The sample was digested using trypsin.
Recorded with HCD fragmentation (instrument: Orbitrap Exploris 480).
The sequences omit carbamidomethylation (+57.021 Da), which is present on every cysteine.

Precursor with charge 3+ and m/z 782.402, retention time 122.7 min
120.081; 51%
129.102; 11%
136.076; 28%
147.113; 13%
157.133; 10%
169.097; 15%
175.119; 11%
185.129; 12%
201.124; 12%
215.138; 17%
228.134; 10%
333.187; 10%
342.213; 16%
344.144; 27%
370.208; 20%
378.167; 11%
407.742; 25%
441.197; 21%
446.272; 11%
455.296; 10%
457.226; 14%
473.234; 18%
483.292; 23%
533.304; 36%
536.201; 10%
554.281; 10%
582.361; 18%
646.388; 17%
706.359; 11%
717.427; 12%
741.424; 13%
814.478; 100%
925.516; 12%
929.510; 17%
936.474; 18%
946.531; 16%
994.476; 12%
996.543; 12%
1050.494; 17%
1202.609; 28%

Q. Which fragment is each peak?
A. {"y1": 175.119, "y3": 333.187, "y4": 446.272, "y5": 533.304, "y6": 646.388, "y7": 717.427, "y8": 814.478, "y8++": 407.742, "y9": 929.510, "y12": 1202.609, "b5": 370.208, "b6": 483.292, "b7": 582.361, "b11": 996.543, "a5": 342.213, "a6": 455.296, "internal AL-CO": 157.133, "internal PA": 169.097, "internal AL": 185.129, "internal LS": 201.124, "internal GGL": 228.134, "internal VDE": 344.144, "immonium F": 120.081}

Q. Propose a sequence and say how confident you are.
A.
  AAGGLLVVDEAFGDTDPALSLASR (prob. 0.99)

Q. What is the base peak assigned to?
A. Assignment for m/z 814.478: y8, i.e. the last 8 residues (PALSLASR), charge 1+.

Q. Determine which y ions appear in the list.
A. y1, y3, y4, y5, y6, y7, y8, y9 and y12.